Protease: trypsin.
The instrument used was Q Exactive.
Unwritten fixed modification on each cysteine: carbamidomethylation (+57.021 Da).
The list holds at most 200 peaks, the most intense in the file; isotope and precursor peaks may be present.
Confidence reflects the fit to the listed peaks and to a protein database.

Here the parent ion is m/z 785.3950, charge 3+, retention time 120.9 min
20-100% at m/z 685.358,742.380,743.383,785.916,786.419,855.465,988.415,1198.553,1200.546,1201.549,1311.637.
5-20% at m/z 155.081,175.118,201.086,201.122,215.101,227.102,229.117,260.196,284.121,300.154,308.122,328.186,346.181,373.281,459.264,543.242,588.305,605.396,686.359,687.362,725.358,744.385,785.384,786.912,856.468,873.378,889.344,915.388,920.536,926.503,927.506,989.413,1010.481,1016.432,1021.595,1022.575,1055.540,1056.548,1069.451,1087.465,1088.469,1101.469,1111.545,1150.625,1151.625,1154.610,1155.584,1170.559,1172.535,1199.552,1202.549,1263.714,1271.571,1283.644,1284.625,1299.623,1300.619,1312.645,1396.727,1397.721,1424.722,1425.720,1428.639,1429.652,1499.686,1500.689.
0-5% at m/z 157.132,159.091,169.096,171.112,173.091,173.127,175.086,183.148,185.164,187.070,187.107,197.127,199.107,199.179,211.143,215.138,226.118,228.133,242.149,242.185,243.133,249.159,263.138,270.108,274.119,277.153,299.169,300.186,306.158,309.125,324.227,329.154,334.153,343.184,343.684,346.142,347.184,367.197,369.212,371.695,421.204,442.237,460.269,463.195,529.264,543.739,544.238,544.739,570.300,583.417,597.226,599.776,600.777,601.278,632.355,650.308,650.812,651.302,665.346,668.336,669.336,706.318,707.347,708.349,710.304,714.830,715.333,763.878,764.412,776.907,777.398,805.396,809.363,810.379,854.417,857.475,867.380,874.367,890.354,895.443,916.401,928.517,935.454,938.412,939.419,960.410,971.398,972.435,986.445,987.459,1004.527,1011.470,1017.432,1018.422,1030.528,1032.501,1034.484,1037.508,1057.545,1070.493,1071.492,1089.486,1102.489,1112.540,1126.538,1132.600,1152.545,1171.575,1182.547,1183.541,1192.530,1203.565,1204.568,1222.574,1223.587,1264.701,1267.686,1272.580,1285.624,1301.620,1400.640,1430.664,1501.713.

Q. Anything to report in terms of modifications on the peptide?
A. No, nothing to report.

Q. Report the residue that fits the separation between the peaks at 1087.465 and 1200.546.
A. Gap: 113.081 | Match: leucine or isoleucine (L/I) | Residue mass: 113.084

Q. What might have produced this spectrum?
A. VDLYDDGHTAIVEAIGPELGNR
How sure: confident, 99%

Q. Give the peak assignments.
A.
* 742.380 = y7
* 685.358 = y6
* 743.383 = y7 isotope
* 1200.546 = b11
* 855.465 = y8
* 1201.549 = b11 isotope
* 1087.465 = b10
* 686.359 = y6 isotope
* 459.264 = y4
* 346.181 = y3
* 926.503 = y9
* 229.117 = internal DL
* 1088.469 = b10 isotope
* 1055.540 = y10
* 1500.689 = b14 isotope
* 175.118 = y1
* 1499.686 = b14
* 856.468 = y8 isotope
* 328.186 = b3
* 215.101 = b2
* 1299.623 = b12
* 300.154 = internal VEA
* 744.385 = y7 2nd isotope
* 927.506 = y9 isotope
* 1202.549 = b11 2nd isotope
* 201.122 = internal DL-CO
* 1300.619 = b12 isotope
* 1154.610 = y11
* 201.086 = internal EA
* 1069.451 = b10-H2O
* 785.384 = precursor^3+
* 1428.639 = b13
* 284.121 = internal GPE
* 1056.548 = y10 isotope
* 1429.652 = b13 isotope
* 588.305 = y5
* 1016.432 = b9
* 155.081 = internal GP
* 227.102 = internal PE
* 725.358 = y7-NH3
* 915.388 = b8
* 687.362 = y6 2nd isotope
* 460.269 = y4 isotope
* 187.107 = a2
* 343.184 = y6^2+
* 199.107 = internal PE-CO
* 570.300 = y5-H2O
* 1183.541 = b11-H2O isotope
* 1182.547 = b11-H2O
* 1017.432 = b9 isotope
* 600.777 = b11^2+
* 249.159 = internal LY-CO
* 1267.686 = y12
* 1430.664 = b13 2nd isotope
* 173.091 = internal TA
* 343.684 = y6^2+ isotope
* 857.475 = y8 2nd isotope
* 544.238 = b10^2+
* 1301.620 = b12 2nd isotope
* 668.336 = y6-NH3
* 928.517 = y9 2nd isotope
* 714.830 = b13^2+
* 650.308 = b12^2+
* 601.278 = b11^2+ isotope
* 215.138 = internal EL-CO
* 243.133 = internal EL
* 442.237 = y4-NH3
* 1057.545 = y10 2nd isotope
* 329.154 = y3-NH3
* 371.695 = y7^2+
* 669.336 = y6-NH3 isotope
* 347.184 = y3 isotope
* 277.153 = internal LY
* 650.812 = b12^2+ isotope
* 300.186 = a3
* 544.739 = b10^2+ isotope
* 171.112 = internal IG
* 242.149 = internal AIG

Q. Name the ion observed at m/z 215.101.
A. m/z 215.101 is labelled b2, which refers to the first 2 residues (VD), charge 1+.

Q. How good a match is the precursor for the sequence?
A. Taking 785.3923 as the calculated m/z, the error equals +3.5 ppm.

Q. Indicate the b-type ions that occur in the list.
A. b2, b3, b8, b9, b10, b11, b12, b13 and b14.

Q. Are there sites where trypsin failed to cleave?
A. None were missed.